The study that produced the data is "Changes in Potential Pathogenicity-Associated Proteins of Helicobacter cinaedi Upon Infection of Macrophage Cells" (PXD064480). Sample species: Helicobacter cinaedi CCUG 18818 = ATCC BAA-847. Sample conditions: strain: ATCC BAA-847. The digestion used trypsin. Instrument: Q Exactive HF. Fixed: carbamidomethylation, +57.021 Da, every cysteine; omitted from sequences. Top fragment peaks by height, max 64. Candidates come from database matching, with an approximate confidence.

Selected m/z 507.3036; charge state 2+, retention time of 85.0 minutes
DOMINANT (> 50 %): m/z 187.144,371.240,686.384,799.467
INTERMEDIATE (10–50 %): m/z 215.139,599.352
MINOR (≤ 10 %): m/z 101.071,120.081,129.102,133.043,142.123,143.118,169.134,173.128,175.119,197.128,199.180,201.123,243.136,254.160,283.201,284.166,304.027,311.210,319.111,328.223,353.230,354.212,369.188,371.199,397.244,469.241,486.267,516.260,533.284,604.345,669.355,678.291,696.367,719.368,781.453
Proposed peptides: {"TLISIDPVR": 0.99}
PTMs: none
Molecular formula: C45H80N12O14
Precursor error: +0.9 ppm
Share of listed intensity explained: 90%
Bond coverage: 6 of 8
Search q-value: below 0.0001
Protein's organism: Helicobacter cinaedi
Neutral mass: 1012.593 Da
Peak assignments: 187.144 = a2, 371.240 = y3, 686.384 = y6, 799.467 = y7, 215.139 = b2, 599.352 = y5, 175.119 = y1, 173.128 = int(IS-CO), 354.212 = y3-NH3, 486.267 = y4, 201.123 = int(IS), 197.128 = b2-H2O, 353.230 = y3-H2O, 469.241 = y4-NH3, 781.453 = y7-H2O, 397.244 = b4-H2O, 669.355 = y6-NH3, 328.223 = b3